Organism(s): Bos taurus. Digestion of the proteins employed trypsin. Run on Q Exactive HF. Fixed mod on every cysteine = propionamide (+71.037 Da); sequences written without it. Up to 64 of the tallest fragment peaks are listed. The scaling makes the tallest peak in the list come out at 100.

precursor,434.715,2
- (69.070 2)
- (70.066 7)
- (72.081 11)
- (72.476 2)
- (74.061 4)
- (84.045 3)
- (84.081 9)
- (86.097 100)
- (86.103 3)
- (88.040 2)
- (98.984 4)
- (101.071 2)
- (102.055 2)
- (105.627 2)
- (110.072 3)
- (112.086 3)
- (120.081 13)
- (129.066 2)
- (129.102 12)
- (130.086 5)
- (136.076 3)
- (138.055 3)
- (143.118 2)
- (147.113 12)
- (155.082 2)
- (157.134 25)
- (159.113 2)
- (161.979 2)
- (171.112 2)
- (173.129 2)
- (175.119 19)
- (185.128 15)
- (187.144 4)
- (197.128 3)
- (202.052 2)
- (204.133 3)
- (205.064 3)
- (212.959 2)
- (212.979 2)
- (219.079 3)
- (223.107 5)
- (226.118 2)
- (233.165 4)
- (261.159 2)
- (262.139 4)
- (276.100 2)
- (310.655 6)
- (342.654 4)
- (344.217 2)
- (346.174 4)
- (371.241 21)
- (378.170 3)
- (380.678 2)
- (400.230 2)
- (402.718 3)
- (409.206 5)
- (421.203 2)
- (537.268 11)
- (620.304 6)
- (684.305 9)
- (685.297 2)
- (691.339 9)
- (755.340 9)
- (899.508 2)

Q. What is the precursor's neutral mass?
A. That works out to 867.415 Da: (m/z − 1.00728) × 2.

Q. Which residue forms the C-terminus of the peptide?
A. Lysine, written K.

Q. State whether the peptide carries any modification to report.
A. Yes, the peptide carries oxidation on M3.

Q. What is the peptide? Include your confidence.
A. IAM[Oxidation]GAFDK (99%)

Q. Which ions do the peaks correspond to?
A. 84.081 (imm K-NH3) | 86.097 (imm L/I) | 88.040 (imm D) | 101.071 (GA-CO internal) | 120.081 (imm F) | 129.066 (GA internal) | 129.102 (y1-H2O+) | 130.086 (y1-NH3+) | 147.113 (y1+) | 157.134 (a2+) | 185.128 (b2+) | 205.064 (M[Oxidation]G internal) | 219.079 (AM[Oxidation] internal) | 262.139 (y2+) | 276.100 (AM[Oxidation]G internal) | 310.655 (y6-CH4SO++) | 342.654 (y6++) | 346.174 (y7-CH4SO++) | 378.170 (y7++) | 402.718 (precursor-CH4SO++) | 409.206 (y3+) | 537.268 (y5+) | 620.304 (y6-CH4SO+) | 684.305 (y6+) | 691.339 (y7-CH4SO+) | 755.340 (y7+)

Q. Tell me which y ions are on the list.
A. y1, y2, y3, y5, y6 and y7.

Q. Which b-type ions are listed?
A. b2.

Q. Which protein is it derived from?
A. Medium-chain specific acyl-CoA dehydrogenase, mitochondrial (ACADM, Q3SZB4), residues 272 to 279.

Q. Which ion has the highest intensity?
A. m/z 86.097 is due to imm L/I, that is, the immonium ion of leucine or isoleucine.